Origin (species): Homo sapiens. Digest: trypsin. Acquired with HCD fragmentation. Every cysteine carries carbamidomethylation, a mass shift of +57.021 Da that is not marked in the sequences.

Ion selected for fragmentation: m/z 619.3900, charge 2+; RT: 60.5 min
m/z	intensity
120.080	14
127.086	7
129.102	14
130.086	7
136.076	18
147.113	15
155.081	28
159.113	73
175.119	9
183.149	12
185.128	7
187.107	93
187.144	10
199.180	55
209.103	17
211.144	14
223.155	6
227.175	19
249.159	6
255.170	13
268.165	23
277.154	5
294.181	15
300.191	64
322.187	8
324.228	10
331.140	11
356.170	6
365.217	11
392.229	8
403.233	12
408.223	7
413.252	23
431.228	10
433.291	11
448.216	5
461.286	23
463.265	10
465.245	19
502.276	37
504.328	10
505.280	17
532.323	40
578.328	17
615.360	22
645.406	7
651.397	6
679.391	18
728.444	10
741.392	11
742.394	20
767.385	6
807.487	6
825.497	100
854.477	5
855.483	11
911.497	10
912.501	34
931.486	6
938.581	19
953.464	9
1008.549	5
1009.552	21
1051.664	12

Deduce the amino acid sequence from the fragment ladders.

The neutral mass calculated from the precursor m/z 619.3900 and charge 2+ is 1236.765 Da.

y series, reading in from the C-terminus, initial value water plus a proton (19.018):
y1 147.113: +128.095 = K
y2 294.181: +147.068 = F
y3 365.217: +71.036 = A
y4 502.276: +137.059 = H
y5 615.360: +113.084 = L/I
y6 728.444: +113.084 = L/I
y7 825.497: +97.053 = P
y8 938.581: +113.084 = L/I
y9 1051.664: +113.083 = L/I
Remainder from the last y ion to MH+: 186.11 = maybe S + V; order not shown

b series, read from the N-terminus, beginning at a proton (1.007):
b2 187.107: +186.100 = maybe S + V; order not shown
b3 300.191: +113.084 = L/I

These steps get as far as [gap 186.100]LLPLLHAFK, leaving the gaps open. I and L are not distinguished.

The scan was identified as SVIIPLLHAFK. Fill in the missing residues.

186.100: SV, 186.100 by calculation
The whole peptide comes to 1236.759 Da, against 1236.765 measured.

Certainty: very strong, 99%
Annotated peaks: {"147.113": "y1", "294.181": "y2", "365.217": "y3", "502.276": "y4", "615.360": "y5", "728.444": "y6", "825.497": "y7", "413.252": "y7²⁺", "938.581": "y8", "1051.664": "y9", "187.107": "b2", "300.191": "b3", "129.102": "y1-H2O", "130.086": "y1-NH3", "277.154": "y2-NH3", "159.113": "a2", "183.149": "internal-IP-CO", "199.180": "internal-II-CO", "209.103": "internal-HA", "211.144": "internal-IP", "227.175": "internal-II", "322.187": "internal-LHA", "324.228": "internal-IIP", "356.170": "internal-HAF", "461.286": "internal-PLLH", "532.323": "internal-PLLHA", "679.391": "internal-PLLHAF", "120.080": "immonium F"}